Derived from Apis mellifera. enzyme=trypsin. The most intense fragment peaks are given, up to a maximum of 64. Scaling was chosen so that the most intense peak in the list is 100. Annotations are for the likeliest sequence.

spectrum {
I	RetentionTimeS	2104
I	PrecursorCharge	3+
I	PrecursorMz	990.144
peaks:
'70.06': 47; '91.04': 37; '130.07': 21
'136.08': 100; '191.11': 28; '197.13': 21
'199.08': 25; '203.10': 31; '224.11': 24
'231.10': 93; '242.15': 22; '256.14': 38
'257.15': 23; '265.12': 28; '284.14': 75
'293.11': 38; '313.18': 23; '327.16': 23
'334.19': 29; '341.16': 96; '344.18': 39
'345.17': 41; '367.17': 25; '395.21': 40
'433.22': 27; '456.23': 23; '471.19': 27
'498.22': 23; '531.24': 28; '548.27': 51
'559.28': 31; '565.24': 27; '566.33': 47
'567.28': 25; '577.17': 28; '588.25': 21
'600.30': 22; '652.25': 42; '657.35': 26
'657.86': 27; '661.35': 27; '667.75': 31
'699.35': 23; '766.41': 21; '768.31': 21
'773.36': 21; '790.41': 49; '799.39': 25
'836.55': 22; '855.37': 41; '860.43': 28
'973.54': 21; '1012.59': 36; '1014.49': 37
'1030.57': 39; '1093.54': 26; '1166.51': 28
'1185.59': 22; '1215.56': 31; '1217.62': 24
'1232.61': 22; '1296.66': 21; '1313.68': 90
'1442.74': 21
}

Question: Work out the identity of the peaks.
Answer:
y4++	224.11
y5	548.27
y6	661.35
y7++	395.21
y8	860.43
y9	973.54
y10	1030.57
y12	1313.68
y12++	657.35
y13	1442.74
b2	231.10
b3	344.18
b7	799.39
b9	1014.49
b11	1232.61
y5-NH3	531.24
y11-NH3++	600.30
y12-NH3	1296.66
b11-NH3	1215.56
a2	203.10
int. GLA	242.15
int. LAQ	313.18
int. PWG	341.16
int. PPNF	456.23
Imm-P	70.06
Imm-Y	136.08

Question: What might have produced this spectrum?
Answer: TELPPNFTNFAMYEPWGLAQLTNEGK, near certain, 99%

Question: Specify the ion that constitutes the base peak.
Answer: The peak at m/z 136.08 is the ion Imm-Y, which here means the immonium ion of tyrosine.